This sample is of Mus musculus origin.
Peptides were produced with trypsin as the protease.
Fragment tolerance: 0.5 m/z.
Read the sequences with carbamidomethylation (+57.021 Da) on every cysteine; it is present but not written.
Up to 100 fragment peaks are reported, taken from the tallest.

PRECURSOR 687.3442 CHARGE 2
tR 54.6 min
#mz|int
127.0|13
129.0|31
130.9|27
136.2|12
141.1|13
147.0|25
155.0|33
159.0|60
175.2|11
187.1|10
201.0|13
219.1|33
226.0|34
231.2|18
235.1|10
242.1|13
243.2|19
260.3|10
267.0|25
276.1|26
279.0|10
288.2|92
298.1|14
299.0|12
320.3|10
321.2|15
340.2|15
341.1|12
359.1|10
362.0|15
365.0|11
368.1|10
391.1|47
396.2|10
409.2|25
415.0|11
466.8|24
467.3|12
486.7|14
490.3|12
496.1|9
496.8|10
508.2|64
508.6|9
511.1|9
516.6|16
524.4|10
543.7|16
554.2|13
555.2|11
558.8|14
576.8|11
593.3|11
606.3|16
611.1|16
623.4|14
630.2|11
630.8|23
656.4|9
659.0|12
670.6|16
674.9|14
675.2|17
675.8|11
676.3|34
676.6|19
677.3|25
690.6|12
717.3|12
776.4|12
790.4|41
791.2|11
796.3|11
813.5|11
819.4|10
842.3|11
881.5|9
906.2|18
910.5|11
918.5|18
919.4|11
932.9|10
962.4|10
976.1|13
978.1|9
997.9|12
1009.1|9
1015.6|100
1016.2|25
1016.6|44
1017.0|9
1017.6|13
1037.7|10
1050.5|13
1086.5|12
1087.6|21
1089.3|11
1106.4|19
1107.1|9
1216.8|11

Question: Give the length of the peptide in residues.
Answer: 13 residues in total.

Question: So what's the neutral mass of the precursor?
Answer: It comes to 1372.674 Da, via (m/z − 1.00728) × 2.

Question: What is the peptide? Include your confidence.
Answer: SAEAPQNPAVYAR (prob. 0.99)

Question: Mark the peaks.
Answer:
175.2 → y1
409.2 → y3
508.2 → y4
676.3 → y6
790.4 → y7
918.5 → y8
1015.6 → y9
1086.5 → y10
159.0 → b2
288.2 → b3
359.1 → b4
391.1 → y3-H2O
490.3 → y4-H2O
141.1 → b2-H2O
130.9 → a2
260.3 → a3
136.2 → imm. Y
919.4 → y8 iso1

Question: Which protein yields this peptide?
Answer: Semaphorin-3F (Sema3f, O88632), residues 283 to 295.

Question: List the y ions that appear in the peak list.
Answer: y1, y3, y4, y6, y7, y8, y9 and y10.